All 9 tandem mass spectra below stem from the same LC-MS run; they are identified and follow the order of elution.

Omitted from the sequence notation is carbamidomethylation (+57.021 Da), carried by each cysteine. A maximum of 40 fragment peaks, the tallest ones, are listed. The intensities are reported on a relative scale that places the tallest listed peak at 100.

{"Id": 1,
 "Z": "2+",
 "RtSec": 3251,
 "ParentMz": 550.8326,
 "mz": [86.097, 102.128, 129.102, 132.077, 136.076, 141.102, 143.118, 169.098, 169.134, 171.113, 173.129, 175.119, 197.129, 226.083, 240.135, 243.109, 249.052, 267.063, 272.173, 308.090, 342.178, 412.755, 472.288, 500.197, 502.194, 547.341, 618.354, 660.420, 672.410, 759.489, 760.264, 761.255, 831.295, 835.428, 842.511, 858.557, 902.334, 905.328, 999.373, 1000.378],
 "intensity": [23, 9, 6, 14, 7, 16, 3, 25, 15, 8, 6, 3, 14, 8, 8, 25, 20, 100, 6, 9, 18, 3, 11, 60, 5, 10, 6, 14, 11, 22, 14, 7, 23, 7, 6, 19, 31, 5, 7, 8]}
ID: NQVVLFRPK
How sure: 0.99
Molecular formula: C51H85N15O12
Monoisotopic mass: 1099.6502 Da
Precursor mass error: +0.4 ppm
Intensity explained: 24%
Cleavages seen: 4 of 8
Taxon: Ixodes scapularis
Fragment ions: 86.097 [imm. L/I]; 129.102 [y1-H2O]; 226.083 [b2-NH3]; 243.109 [b2]; 342.178 [b3]; 547.341 [y4]; 660.420 [y5]; 759.489 [y6]; 858.557 [y7]

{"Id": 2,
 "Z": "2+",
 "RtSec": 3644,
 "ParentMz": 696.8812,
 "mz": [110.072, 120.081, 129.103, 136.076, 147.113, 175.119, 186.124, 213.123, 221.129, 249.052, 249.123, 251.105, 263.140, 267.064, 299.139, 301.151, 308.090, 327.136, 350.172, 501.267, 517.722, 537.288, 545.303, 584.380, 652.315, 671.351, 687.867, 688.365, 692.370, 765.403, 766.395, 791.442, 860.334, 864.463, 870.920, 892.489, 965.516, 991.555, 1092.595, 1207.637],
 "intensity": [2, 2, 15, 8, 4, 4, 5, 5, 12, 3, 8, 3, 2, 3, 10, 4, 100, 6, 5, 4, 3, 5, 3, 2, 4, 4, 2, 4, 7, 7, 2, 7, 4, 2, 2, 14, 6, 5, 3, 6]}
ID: GKDTVTVFSVSPR
How sure: 0.99
Molecular formula: C61H101N17O20
Monoisotopic mass: 1391.7409 Da
Precursor mass error: +5.0 ppm
Intensity explained: 24%
Cleavages seen: 8 of 12
Taxon: Ixodes scapularis
Fragment ions: 120.081 [imm. F]; 175.119 [y1]; 186.124 [b2]; 301.151 [b3]; 501.267 [b5]; 545.303 [y5]; 687.867 [p-H2O++]; 688.365 [p-NH3++]; 692.370 [y6]; 791.442 [y7]; 892.489 [y8]; 991.555 [y9]; 1092.595 [y10]; 1207.637 [y11]

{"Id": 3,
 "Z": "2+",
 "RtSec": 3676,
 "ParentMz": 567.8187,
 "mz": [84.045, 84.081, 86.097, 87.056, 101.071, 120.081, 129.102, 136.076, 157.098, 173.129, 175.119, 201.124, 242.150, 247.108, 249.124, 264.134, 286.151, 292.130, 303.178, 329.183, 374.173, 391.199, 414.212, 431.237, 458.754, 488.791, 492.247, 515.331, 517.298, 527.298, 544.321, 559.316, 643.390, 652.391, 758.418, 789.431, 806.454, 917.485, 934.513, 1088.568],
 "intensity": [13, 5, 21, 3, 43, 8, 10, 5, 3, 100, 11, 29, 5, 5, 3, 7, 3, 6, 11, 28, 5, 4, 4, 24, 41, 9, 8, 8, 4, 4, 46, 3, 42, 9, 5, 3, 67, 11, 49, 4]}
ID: SIQYVLQQR
How sure: 0.99
Molecular formula: C50H83N15O15
Monoisotopic mass: 1133.6193 Da
Precursor mass error: +3.1 ppm
Intensity explained: 81%
Cleavages seen: 7 of 8
Fragment ions: 84.045 [imm. Q-NH3]; 86.097 [imm. L/I]; 101.071 [imm. Q]; 136.076 [imm. Y]; 173.129 [a2]; 175.119 [y1]; 201.124 [b2]; 242.150 [int. IQ]; 264.134 [int. QY-CO]; 286.151 [y2-NH3]; 292.130 [int. QY]; 303.178 [y2]; 329.183 [b3]; 391.199 [int. QYV]; 414.212 [y3-NH3]; 431.237 [y3]; 492.247 [b4]; 527.298 [y4-NH3]; 544.321 [y4]; 643.390 [y5]; 789.431 [y6-NH3]; 806.454 [y6]; 917.485 [y7-NH3]; 934.513 [y7]

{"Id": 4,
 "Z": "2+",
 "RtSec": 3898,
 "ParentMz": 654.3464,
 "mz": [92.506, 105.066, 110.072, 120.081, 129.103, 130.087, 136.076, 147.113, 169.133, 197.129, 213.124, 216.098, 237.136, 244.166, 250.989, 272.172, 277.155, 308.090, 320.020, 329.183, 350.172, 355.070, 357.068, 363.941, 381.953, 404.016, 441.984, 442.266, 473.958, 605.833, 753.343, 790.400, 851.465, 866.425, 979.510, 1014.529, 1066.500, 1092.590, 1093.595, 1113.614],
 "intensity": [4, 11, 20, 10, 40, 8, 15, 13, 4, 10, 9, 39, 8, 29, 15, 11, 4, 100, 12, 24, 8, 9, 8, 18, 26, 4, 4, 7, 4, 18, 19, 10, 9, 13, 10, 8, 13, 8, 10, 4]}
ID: SQLLISSGYDPK
How sure: 0.99
Molecular formula: C58H94N14O20
Monoisotopic mass: 1306.6769 Da
Precursor mass error: +1.0 ppm
Intensity explained: 39%
Cleavages seen: 6 of 11
Taxon: Ixodes scapularis
Fragment ions: 129.103 [y1-H2O]; 130.087 [y1-NH3]; 136.076 [imm. Y]; 147.113 [y1]; 216.098 [b2]; 244.166 [y2]; 329.183 [b3]; 442.266 [b4]; 753.343 [y7]; 866.425 [y8]; 979.510 [y9]; 1092.590 [y10]; 1093.595 [y10 iso1]

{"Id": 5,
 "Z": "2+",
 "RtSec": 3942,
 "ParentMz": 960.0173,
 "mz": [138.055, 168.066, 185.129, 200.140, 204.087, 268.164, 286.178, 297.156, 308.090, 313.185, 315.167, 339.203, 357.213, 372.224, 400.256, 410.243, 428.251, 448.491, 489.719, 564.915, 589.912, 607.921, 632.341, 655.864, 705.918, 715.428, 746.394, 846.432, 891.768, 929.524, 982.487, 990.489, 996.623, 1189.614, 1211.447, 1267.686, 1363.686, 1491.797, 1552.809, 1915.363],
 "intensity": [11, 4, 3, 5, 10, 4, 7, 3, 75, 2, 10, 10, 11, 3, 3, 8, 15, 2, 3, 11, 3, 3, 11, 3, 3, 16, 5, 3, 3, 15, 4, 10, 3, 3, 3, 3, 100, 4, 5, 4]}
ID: ALTAAKPYIGSVDSEIQR
How sure: 0.90
Molecular formula: C84H139N23O28
Monoisotopic mass: 1918.0160 Da
Precursor mass error: +2.1 ppm
Intensity explained: 50%
Cleavages seen: 8 of 17
Fragment ions: 185.129 [b2]; 200.140 [int. AK]; 268.164 [b3-H2O]; 286.178 [b3]; 339.203 [b4-H2O]; 357.213 [b4]; 372.224 [int. TAAK]; 400.256 [a5]; 410.243 [b5-H2O]; 428.251 [b5]; 632.341 [y5]; 746.394 [y13++]; 846.432 [y7]; 990.489 [y9]; 1363.686 [y12]; 1491.797 [y13]

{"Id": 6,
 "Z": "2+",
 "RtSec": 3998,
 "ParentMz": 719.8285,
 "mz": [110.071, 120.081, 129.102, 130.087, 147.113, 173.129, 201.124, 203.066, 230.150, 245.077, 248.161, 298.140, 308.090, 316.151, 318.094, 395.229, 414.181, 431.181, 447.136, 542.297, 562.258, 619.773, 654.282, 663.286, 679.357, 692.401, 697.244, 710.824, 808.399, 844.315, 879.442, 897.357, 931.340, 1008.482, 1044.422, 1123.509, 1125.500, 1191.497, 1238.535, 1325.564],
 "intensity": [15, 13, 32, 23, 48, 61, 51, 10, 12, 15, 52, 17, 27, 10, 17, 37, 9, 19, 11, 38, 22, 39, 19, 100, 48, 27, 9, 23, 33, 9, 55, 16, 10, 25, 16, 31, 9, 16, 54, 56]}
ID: LSDDEAEHFFTK
How sure: 0.99
Molecular formula: C64H91N15O23
Monoisotopic mass: 1437.6412 Da
Precursor mass error: +0.8 ppm
Intensity explained: 92%
Cleavages seen: 11 of 11
Taxon: Ixodes scapularis
Fragment ions: 110.071 [imm. H]; 120.081 [imm. F]; 129.102 [y1-H2O]; 130.087 [y1-NH3]; 147.113 [y1]; 173.129 [a2]; 201.124 [b2]; 203.066 [int. SD]; 230.150 [y2-H2O]; 245.077 [int. DE]; 248.161 [y2]; 298.140 [b3-H2O]; 316.151 [b3]; 318.094 [int. SDD]; 395.229 [y3]; 414.181 [int. EHF]; 431.181 [b4]; 447.136 [int. SDDE]; 542.297 [y4]; 562.258 [y9++]; 619.773 [y10++]; 654.282 [y11-H2O++]; 663.286 [y11++]; 679.357 [y5]; 710.824 [p-H2O++]; 808.399 [y6]; 879.442 [y7]; 897.357 [b8]; 1008.482 [y8]; 1044.422 [b9]; 1123.509 [y9]; 1191.497 [b10]; 1238.535 [y10]; 1325.564 [y11]

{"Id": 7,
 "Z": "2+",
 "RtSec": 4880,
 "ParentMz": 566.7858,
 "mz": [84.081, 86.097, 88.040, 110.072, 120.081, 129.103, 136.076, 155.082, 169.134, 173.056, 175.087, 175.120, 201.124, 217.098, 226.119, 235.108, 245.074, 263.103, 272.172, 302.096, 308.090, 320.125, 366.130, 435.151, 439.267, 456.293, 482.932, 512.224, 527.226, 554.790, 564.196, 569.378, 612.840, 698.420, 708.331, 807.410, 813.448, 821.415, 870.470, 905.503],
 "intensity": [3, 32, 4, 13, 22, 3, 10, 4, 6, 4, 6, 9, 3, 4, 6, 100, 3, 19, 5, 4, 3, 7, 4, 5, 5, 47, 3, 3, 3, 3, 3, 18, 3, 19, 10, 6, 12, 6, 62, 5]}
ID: DFGDELPALR
How sure: 0.99
Molecular formula: C50H77N13O17
Monoisotopic mass: 1131.5560 Da
Precursor mass error: +0.9 ppm
Intensity explained: 75%
Cleavages seen: 6 of 9
Fragment ions: 86.097 [imm. L/I]; 88.040 [a1]; 120.081 [imm. F]; 173.056 [int. GD]; 175.120 [y1]; 235.108 [a2]; 263.103 [b2]; 320.125 [b3]; 435.151 [b4]; 439.267 [y4-NH3]; 456.293 [y4]; 564.196 [b5]; 569.378 [y5]; 698.420 [y6]; 813.448 [y7]; 870.470 [y8]

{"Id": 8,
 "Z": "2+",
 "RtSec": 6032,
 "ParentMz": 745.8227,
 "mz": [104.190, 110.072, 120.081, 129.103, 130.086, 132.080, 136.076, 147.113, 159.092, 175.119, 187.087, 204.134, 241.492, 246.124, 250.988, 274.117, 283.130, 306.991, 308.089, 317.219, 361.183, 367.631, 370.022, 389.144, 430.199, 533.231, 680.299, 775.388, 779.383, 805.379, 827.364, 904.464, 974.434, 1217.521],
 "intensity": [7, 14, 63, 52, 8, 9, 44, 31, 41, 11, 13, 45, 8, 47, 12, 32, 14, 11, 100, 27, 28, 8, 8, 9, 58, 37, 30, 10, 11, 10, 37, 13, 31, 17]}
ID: SWDQFFFGDGER
How sure: 0.99
Molecular formula: C69H87N17O21
Monoisotopic mass: 1489.6262 Da
Precursor mass error: +3.1 ppm
Intensity explained: 43%
Cleavages seen: 8 of 11
Taxon: Ixodes scapularis
Fragment ions: 120.081 [imm. F]; 159.092 [imm. W]; 175.119 [y1]; 246.124 [a2]; 274.117 [b2]; 361.183 [y3]; 389.144 [b3]; 533.231 [y5]; 680.299 [y6]; 827.364 [y7]; 974.434 [y8]; 1217.521 [y10]

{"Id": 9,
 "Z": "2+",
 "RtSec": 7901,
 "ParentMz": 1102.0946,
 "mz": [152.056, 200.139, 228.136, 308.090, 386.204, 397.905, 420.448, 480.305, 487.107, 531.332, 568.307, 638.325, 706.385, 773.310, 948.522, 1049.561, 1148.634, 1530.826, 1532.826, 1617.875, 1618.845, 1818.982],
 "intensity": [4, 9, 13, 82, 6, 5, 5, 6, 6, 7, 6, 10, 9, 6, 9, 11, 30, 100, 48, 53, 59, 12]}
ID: NLGTSISPWVVTLEALEAFR
How sure: 0.90
Molecular formula: C101H159N25O30
Monoisotopic mass: 2202.1685 Da
Precursor mass error: +2.8 ppm
Intensity explained: 50%
Cleavages seen: 8 of 19
Taxon: Ixodes scapularis
Fragment ions: 200.139 [a2]; 228.136 [b2]; 386.204 [b4]; 568.307 [b6-H2O]; 706.385 [y6]; 948.522 [y8]; 1049.561 [y9]; 1148.634 [y10]; 1530.826 [y13]; 1617.875 [y14]

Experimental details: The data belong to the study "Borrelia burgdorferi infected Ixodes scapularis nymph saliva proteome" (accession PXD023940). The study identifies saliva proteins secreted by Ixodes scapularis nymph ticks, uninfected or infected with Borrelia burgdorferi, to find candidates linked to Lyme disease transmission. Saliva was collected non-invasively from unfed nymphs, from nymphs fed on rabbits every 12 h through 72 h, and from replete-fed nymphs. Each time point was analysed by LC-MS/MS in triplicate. Saliva collected into 2% pilocarpine-PBS; about 2 µg protein digested in-solution with trypsin in 2 M urea, reduced with TCEP, alkylated with iodoacetamide; nanoflow LC-MS/MS on a Q Exactive; spectral counting (NSAF). Sample details: organism: Ixodes scapularis; material: saliva. Peptides were produced with trypsin as the protease. Instrument | Q Exactive.